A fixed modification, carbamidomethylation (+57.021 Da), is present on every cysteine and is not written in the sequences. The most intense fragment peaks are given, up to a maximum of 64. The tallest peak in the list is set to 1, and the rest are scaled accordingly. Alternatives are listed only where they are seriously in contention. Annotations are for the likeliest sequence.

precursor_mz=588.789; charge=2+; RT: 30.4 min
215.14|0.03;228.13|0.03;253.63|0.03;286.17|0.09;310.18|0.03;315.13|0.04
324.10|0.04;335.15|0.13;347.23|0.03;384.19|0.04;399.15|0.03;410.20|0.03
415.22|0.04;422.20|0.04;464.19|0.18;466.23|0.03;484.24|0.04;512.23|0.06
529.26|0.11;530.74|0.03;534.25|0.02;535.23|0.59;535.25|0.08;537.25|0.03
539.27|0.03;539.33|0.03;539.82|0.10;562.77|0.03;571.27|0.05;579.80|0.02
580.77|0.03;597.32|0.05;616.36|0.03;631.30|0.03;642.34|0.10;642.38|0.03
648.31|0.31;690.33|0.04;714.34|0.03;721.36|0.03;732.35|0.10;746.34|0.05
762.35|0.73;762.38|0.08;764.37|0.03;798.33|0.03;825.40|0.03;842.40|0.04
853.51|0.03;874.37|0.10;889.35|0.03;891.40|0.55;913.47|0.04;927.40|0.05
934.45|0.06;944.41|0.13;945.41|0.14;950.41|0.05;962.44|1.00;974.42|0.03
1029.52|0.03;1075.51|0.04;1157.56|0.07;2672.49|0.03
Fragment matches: 335.15 [y(2)]; 464.19 [y(3)]; 535.23 [y(4)]; 648.31 [y(5)]; 762.35 [y(6)]; 891.40 [y(7)]; 962.44 [y(8)]; 1075.51 [y(9)]; 215.14 [b(2)]; 286.17 [b(3)]; 415.22 [b(4)]; 529.26 [b(5)]; 642.34 [b(6)]; 874.37 [y(7)-17]; 944.41 [y(8)-18]; 945.41 [y(8)-17]; 512.23 [b(5)-17]; 825.40 [b(8)-17]; 228.13 [int. NL]; 315.13 [int. AEN]
Possible peptides:
1) TLAENLAECR (99%)
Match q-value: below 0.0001
Observed mass: 1175.563 Da
Order not fixed by the main ion series: C9-R10

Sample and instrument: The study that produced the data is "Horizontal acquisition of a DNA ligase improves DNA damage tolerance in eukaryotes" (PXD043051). The sample analysed here came from Adineta vaga. The sample: material: whole animal soluble protein extract. Proteolytic enzyme: trypsin. Tandem mass spectra were obtained on timsTOF Pro.